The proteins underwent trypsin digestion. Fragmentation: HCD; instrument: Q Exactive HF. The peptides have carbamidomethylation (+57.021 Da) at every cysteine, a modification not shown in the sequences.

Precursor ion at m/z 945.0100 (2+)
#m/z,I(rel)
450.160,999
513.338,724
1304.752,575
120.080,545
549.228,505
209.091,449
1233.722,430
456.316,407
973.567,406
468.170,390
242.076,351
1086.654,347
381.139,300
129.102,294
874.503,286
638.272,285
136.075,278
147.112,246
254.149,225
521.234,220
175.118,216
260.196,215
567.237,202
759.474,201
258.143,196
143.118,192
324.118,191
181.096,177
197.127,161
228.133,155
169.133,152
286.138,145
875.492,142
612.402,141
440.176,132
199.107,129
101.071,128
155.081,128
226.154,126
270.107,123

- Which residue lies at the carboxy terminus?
  Lysine [K].

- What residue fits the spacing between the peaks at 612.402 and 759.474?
  The gap equals 147.072 and corresponds to phenylalanine (F), which has a residue mass of 147.068.

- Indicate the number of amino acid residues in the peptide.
  The peptide is 18 residues long.

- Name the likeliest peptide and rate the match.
  EPDGSVAFLVDFVGPVLK [90%]

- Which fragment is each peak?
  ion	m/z
immonium F	120.080
y1-H2O	129.102
y1	147.112
int GP	155.081
int PV-CO	169.133
int PV	197.127
a2	199.107
b2-H2O	209.091
int VGP	254.149
int SVA	258.143
y2	260.196
int PDG	270.107
b3-H2O	324.118
b4-H2O	381.139
y4	456.316
b5-H2O	468.170
y5	513.338
b6-H2O	567.237
y6	612.402
b7-H2O	638.272
y7	759.474
y8	874.503
y9	973.567
y10	1086.654
y11	1233.722
y12	1304.752